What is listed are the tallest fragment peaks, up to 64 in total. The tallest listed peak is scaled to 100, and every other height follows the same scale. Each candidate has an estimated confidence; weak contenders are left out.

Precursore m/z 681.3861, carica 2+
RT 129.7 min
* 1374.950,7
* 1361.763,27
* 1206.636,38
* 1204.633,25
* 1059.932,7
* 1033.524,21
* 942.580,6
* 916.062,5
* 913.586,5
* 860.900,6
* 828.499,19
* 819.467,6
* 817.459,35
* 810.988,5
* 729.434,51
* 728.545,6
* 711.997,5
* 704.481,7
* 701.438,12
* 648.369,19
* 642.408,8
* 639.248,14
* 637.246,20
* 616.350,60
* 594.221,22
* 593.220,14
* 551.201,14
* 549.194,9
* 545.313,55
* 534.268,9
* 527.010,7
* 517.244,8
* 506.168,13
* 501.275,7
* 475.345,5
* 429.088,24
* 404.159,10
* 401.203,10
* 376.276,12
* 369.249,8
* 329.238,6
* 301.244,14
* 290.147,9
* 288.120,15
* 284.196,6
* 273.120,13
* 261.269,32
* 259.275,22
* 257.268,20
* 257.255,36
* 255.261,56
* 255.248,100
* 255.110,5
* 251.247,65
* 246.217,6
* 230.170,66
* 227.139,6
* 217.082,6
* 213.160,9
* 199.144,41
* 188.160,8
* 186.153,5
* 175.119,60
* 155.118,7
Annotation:
175.119: y(1) +R
290.147: y(2) +D
534.268: y(4) +LM
817.459: y(7) +AIV
329.238: b(1) +[+229.1629]-V
545.313: b(3) +TD
616.350: b(4) +A
729.434: b(5) +I
828.499: b(6) +V
273.120: y(2)-NH3
404.159: y(3)-NH3
517.244: y(4)-NH3
301.244: a(1)
701.438: a(5)
1361.763: parent
284.196: int. AIV
288.120: int. TDA
401.203: int. TDAI
230.170: intact tag
Match: [+229.1629]-VTDAIVLMDR
Confidence: firm, 99%
Alternative assignments: nothing close
Mods: a TMT 6/10/11-plex tag on the N-terminus
Calculated monoisotopic mass: 1360.7587 Da
Mass error: -0.8 ppm
Matched intensity: 39%
Cleavages seen: 7 of 9
Taxon: Cyprinodon variegatus
Measured neutral mass: 1360.758 Da
Residues whose order the peaks leave open: T2-D3, L7-M8

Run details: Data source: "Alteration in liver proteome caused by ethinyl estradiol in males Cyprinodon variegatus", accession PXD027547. The sample was obtained from Cyprinodon variegatus. Sample details: run type: fraction series; material: liver; sex: male; TMT mix: 5 ethinyl estradiol 100 ng/L pools and 5 solvent control (DMSO) pools; time: 7 days exposure. Proteins were cut into peptides with trypsin. What were the spectra measured on? LTQ Orbitrap Elite.